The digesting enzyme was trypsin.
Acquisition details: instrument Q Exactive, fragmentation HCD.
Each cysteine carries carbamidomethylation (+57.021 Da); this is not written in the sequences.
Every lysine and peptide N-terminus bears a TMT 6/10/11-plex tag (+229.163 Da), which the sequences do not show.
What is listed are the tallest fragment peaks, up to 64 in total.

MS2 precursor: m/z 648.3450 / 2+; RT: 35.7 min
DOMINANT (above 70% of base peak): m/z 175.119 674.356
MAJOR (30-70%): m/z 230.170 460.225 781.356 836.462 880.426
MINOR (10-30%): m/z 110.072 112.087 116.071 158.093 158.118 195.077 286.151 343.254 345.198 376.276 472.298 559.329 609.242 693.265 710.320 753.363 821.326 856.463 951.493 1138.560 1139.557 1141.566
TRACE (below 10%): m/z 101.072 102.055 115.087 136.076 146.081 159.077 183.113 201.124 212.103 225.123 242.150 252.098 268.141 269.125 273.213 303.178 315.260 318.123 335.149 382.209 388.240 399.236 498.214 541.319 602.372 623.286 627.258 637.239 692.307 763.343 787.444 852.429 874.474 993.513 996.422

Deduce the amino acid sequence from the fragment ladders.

The precursor at m/z 648.3450 with charge 2+ has a neutral mass of 1294.675 Da.

y series (read from the C-terminus; start 19.018, water plus a proton):
y1 175.119: +156.101 = R
y2 303.178: +128.059 = Q
y 836.462: +533.284 = residues left unassigned
y 951.493: +115.031 = D
Going from the last y ion to the whole peptide (MH+): 344.19 = D with the terminal +229.16

b ladder, read from the N-terminal end, beginning with a proton (1.007):
b1 345.198: +344.191 = D with the terminal +229.16
b2 460.225: +115.027 = D
b3 623.286: +163.061 = Y
b4 710.320: +87.034 = S
b5 781.356: +71.036 = A
b6 880.426: +99.070 = V
b7 993.513: +113.087 = L/I
From the final b ion to the full peptide (MH+, water subtracted): 284.16 = a gap consistent with Q + R

Assigned peptide DDYSAVLQR, theoretical mass 1294.672 Da. Telling L from I takes more than these masses.

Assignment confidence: 99%
Fragment annotation: immonium Q at 101.072, immonium R-NH3 at 112.087, immonium Y at 136.076, y(1)-NH3 at 158.093, y(1) at 175.119, cleaved tag at 230.170, y(2)-NH3 at 286.151, y(2) at 303.178, b(1) at 345.198, y(3)-NH3 at 399.236, b(2) at 460.225, b(3) at 623.286, b(4)-H2O at 692.307, b(4) at 710.320, a(5) at 753.363, b(5)-H2O at 763.343, b(5) at 781.356, y(7) at 836.462, a(6) at 852.429, b(6) at 880.426, y(8) at 951.493, b(7) at 993.513